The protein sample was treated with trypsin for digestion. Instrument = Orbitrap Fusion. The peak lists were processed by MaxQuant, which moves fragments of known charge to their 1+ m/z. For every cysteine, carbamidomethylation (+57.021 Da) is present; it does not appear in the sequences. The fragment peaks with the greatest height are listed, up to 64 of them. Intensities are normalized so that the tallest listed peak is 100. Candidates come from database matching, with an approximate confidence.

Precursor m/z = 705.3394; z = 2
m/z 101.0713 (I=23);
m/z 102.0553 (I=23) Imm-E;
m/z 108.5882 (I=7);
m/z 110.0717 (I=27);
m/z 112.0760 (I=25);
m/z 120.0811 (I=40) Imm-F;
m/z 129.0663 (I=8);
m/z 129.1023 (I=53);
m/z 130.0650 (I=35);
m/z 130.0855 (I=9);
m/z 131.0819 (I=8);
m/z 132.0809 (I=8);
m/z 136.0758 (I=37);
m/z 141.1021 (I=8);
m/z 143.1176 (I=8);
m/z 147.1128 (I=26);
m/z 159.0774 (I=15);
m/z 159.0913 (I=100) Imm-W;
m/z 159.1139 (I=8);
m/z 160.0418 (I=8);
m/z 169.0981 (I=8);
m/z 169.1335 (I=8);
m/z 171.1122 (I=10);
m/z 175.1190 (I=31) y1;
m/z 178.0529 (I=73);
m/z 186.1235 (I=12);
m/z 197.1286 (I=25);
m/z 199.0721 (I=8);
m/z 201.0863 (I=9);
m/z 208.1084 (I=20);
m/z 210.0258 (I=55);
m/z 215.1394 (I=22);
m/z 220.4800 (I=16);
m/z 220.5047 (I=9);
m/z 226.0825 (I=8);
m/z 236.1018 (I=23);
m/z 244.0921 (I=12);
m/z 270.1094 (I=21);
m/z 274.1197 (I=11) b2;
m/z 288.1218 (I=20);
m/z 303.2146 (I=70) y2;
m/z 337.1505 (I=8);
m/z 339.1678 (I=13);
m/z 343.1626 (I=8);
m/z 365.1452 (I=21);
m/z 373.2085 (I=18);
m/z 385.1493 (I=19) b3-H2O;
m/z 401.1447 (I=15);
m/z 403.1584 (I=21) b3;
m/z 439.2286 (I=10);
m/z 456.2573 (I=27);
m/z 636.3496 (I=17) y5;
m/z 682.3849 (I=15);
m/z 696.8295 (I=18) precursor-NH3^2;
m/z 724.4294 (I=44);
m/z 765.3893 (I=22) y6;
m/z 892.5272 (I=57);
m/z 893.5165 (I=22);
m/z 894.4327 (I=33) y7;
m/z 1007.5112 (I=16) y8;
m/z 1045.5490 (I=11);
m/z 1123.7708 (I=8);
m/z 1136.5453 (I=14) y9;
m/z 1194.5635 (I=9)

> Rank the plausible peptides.
WSELEEAFDKR (confident)